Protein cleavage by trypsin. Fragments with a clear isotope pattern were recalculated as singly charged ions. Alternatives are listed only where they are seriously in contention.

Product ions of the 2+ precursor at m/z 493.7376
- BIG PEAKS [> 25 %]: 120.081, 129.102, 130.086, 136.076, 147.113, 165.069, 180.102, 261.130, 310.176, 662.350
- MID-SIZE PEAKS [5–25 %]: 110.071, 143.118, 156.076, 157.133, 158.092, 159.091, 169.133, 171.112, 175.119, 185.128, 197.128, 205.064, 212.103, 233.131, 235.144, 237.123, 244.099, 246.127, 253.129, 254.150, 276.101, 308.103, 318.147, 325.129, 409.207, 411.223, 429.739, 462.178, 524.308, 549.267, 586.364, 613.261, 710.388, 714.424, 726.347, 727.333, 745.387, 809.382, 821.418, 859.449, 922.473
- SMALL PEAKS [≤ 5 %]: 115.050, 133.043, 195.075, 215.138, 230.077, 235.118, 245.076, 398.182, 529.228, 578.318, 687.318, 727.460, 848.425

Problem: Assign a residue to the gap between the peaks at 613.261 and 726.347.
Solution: The observed gap, 113.086, agrees with the residue mass of leucine or isoleucine (L/I), 113.084.

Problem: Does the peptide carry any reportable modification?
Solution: Yes, list oxidation on M2 and oxidation on M5.

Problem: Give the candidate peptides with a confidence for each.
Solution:
1) LM(ox)IGM(ox)FDK - fairly confident, 85%
2) LM(ox)LGM(ox)FDK - doubtful, 15%
The I/L forms fit the peaks equally well.

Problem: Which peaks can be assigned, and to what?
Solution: 147.11: y1+; 409.21: y3+; 613.26: y5+; 726.35: y6+; 129.10: y1-H2O+; 130.09: y1-NH3+; 549.27: y5-CH4SO+; 662.35: y6-CH4SO+; 809.38: y7-CH4SO+; 197.13: b2-CH4SO+; 233.13: a2+; 318.15: internal M(ox)IG; 120.08: imm F